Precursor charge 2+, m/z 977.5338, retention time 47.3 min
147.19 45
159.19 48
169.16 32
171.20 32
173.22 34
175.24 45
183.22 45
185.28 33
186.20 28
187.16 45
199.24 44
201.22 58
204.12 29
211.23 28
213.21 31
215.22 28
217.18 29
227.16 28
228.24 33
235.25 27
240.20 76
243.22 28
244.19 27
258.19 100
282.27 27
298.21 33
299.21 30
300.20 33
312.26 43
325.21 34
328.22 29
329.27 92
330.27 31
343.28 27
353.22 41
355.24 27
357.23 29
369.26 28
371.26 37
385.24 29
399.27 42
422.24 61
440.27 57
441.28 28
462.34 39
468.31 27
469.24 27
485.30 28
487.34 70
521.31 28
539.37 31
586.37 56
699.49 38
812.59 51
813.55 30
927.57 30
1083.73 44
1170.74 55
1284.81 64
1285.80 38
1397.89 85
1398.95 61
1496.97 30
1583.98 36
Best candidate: EQISVLNSGVDIIVGTPGR
Match confidence: 99%
Competing matches: none found
Modified residues: none | Theoretical neutral mass: 1953.0531 Da | Precursor error: -0.0 ppm | Matched intensity: 48% | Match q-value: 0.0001 | Protein match: ATP-dependent RNA helicase (408794, A0A7M7R4Q3) | Neutral mass: 1953.053 Da | Stretches of unproven order: E1-Q2, G9-V10, G15-T16, P17-G18
Marked peaks: b(2) (258.19), y(3) (329.27), y(14) (1397.89), b(2)-H2O (240.20), y(5) (487.34), y(13) (1284.81), y(14) 13C (1398.95), b(4)-H2O (440.27), y(6) (586.37), y(12) (1170.74), y(8) (812.59), y(1) (175.24), y(11) (1083.73), b(3)-H2O (353.22), y(13) 13C (1285.80), y(7) (699.49), b(3) (371.26), y(16) (1583.98), b(5)-H2O (539.37), y(9) (927.57), y(8) 13C (813.55), y(15) (1496.97), y(2)-NH3 (215.22), a(3) (343.28), y(5)-H2O (469.24)

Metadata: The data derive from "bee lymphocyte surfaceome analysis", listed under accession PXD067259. The biological source of the sample is Apis mellifera. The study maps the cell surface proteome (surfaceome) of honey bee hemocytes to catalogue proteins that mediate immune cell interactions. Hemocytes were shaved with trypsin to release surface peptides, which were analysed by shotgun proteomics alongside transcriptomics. Enzyme used for proteolysis: trypsin. The measurements used Orbitrap Exploris 240 as the mass spectrometer and HCD for fragmentation. Low-resolution MS/MS; allow 0.5 m/z on fragment masses.